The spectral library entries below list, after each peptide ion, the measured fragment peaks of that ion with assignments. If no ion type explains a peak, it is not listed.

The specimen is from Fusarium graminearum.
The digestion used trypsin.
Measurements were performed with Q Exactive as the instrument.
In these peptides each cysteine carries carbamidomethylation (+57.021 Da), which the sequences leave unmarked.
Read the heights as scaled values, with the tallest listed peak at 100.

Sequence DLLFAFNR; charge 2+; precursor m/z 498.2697
86.10	62 = L/I immonium
88.04	2 = a1
112.09	3 = R-NH3 immonium
120.08	19 = F immonium
158.09	3 = y1-NH3
175.12	13 = y1
191.12	4 = internal FA-CO
201.12	100 = a2
219.11	5 = internal FA
229.12	60 = b2
233.17	11 = internal LF-CO
261.16	4 = internal LF
262.12	2 = internal FN
272.14	9 = y2-NH3
289.16	3 = y2
332.20	3 = internal LFA
342.20	8 = b3
419.20	4 = y3-NH3
436.23	14 = y3
490.24	2 = y4-NH3
507.27	43 = y4
637.31	4 = y5-NH3
654.34	78 = y5
767.42	32 = y6
Assignment confidence: very high

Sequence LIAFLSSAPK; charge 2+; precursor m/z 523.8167
84.08	3 = K-NH3 immonium
86.10	100 = L/I immonium
120.08	8 = F immonium
129.10	5 = y1-H2O
130.09	2 = y1-NH3
147.11	4 = y1
191.12	5 = internal AF-CO
199.18	80 = a2
201.12	2 = internal LS
219.11	6 = internal AF
226.16	4 = y2-H2O
227.18	22 = b2
244.17	32 = y2
261.16	2 = internal FL
298.21	6 = b3
315.20	5 = y3
332.20	5 = internal IAF
402.24	5 = y4
489.27	10 = y5
602.35	11 = y6
749.42	11 = y7
820.46	42 = y8
933.55	3 = y9
Assignment confidence: very high

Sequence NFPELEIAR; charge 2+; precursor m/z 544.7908
84.05	9 = E-H2O immonium
86.10	48 = L/I immonium
87.06	6 = a1
102.06	5 = E immonium
120.08	61 = F immonium
158.09	3 = y1-NH3
175.12	17 = y1
199.11	21 = internal PE-CO
217.13	7 = internal FP-CO
227.10	39 = internal PE
234.12	87 = a2
245.13	5 = internal FP
246.16	5 = y2
262.12	6 = b2
340.19	10 = internal PEL
359.24	9 = y3
414.24	42 = y7 2+
488.29	14 = y4
601.37	40 = y5
712.40	4 = y6-H2O
730.41	24 = y6
810.44	3 = y7-NH3
827.47	100 = y7
Assignment confidence: very high

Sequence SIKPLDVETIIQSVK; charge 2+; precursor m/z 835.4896
129.10	100 = y1-H2O
130.09	2 = y1-NH3
147.11	5 = y1
173.13	14 = a2
183.15	4 = internal PL-CO
201.12	4 = b2
211.14	2 = internal PL
242.19	2 = internal IK
246.18	2 = y2
311.21	2 = b3-H2O
326.17	9 = internal PLD
329.22	2 = b3
333.21	5 = y3
339.24	2 = internal IKP
344.18	1 = internal ETI
425.24	5 = internal PLDV
443.26	2 = y4-H2O
444.25	2 = y4-NH3
461.27	7 = y4
492.28	1 = b9 2+
554.28	6 = internal PLDVE
574.36	11 = y5
654.39	2 = b6
655.33	8 = internal PLDVET
662.39	1 = y12-H2O 2+
671.38	8 = y12 2+
687.45	3 = y6
726.43	3 = y13-H2O 2+
726.93	4 = y13-NH3 2+
735.43	24 = y13 2+
753.45	1 = b7
788.49	7 = y7
917.54	9 = y8
983.53	1 = b9
1016.60	8 = y9
1096.62	4 = b10
1131.63	13 = y10
1244.71	6 = y11
1323.76	3 = y12-H2O
1341.77	71 = y12
1469.87	2 = y13
Assignment confidence: very high

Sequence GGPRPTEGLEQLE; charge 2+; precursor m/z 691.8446
101.07	17 = Q immonium
102.06	33 = E immonium
148.06	30 = y1
261.15	41 = y2
300.16	43 = internal EGL
368.21	10 = b4
433.23	18 = b9 2+
497.76	24 = b10 2+
561.78	15 = b11 2+
695.35	20 = b7
752.37	34 = b8
837.46	22 = a9
865.45	71 = b9
966.51	10 = a10
994.51	100 = b10
1094.57	23 = a11
1122.56	54 = b11
Assignment confidence: high

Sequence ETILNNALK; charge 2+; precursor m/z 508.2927
84.05	20 = E-H2O immonium
84.08	4 = K-NH3 immonium
86.10	100 = L/I immonium
102.06	9 = a1
129.10	8 = y1-H2O
130.09	3 = y1-NH3
147.11	9 = y1
203.10	5 = a2
213.09	11 = b2-H2O
229.09	3 = internal NN
231.10	6 = b2
300.13	8 = internal NNA
326.17	5 = b3-H2O
413.21	7 = internal LNNA
445.28	5 = y4
559.32	22 = y5
672.41	25 = y6
785.48	8 = y7
Assignment confidence: very high